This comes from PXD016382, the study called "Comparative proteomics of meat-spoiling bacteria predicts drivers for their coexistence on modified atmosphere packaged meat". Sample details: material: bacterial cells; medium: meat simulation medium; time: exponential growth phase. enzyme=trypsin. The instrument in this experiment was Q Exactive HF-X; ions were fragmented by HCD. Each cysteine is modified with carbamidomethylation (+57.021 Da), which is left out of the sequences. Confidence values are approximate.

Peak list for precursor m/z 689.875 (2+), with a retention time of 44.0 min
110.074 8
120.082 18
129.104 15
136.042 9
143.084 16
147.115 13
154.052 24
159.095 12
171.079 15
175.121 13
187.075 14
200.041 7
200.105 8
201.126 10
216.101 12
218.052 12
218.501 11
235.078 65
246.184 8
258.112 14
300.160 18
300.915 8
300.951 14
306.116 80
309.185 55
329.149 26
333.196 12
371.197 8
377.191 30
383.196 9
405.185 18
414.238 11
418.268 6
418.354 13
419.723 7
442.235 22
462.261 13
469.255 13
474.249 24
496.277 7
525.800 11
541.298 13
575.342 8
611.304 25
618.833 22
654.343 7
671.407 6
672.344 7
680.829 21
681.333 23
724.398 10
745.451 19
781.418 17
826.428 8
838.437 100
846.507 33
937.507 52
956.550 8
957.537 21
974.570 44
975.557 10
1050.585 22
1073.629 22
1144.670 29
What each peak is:
147.115 y1
246.184 y2
462.261 y4
575.342 y5
745.451 y7
846.507 y8
974.570 y9
1073.629 y10
1144.670 y11
235.078 b2
306.116 b3
405.185 b4
129.104 y1-H2O
671.407 y6-NH3
956.550 y9-H2O
957.537 y9-NH3
171.079 b2-CH4SO
377.191 a4
Leading candidate: SM(ox)AVQTGLLSEVK [near certain]
Modified residues: oxidation on M2
Molecular formula: C58H103N15O21S
Theoretical neutral mass: 1377.7174 Da
Bond coverage: 9 of 12
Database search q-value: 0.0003
Stretches of unproven order: S1-M2, G7-L8, S10-E11